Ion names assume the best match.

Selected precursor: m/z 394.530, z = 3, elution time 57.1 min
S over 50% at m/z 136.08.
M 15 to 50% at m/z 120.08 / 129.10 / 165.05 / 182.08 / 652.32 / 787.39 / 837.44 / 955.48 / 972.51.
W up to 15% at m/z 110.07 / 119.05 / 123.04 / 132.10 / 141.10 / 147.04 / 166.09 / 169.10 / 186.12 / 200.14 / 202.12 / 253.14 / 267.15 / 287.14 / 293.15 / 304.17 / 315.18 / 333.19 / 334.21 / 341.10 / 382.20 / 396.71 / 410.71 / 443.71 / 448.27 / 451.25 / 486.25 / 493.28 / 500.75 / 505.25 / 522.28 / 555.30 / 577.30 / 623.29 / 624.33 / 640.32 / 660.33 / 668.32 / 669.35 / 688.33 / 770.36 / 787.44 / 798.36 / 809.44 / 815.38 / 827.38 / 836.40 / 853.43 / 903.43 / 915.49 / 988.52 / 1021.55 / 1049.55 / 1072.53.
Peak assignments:
m/z 182.08: y1 +Y
m/z 186.12: b2 +GK
m/z 333.19: b3 +F
m/z 837.44: b7
m/z 500.75: b8^2 +Y
m/z 169.10: b2-NH3
m/z 315.18: b3-H2O
m/z 410.71: b7-NH3^2
m/z 809.44: a7
m/z 451.25: internal-FFR
m/z 505.25: internal-FRSN
m/z 120.08: imm(F)
m/z 136.08: imm(Y)
Match: GKFFRSNYY
Match probability: 0.99
Mods: none; Bonds covered: 4 of 8; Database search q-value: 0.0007; Neutral mass: 1180.568 Da; Residues the ladder does not order: G1-K2, F4-N7

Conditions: The sample was obtained from Homo sapiens. Measurement was carried out with no protease digestion. What were the spectra measured on? Orbitrap Ascend.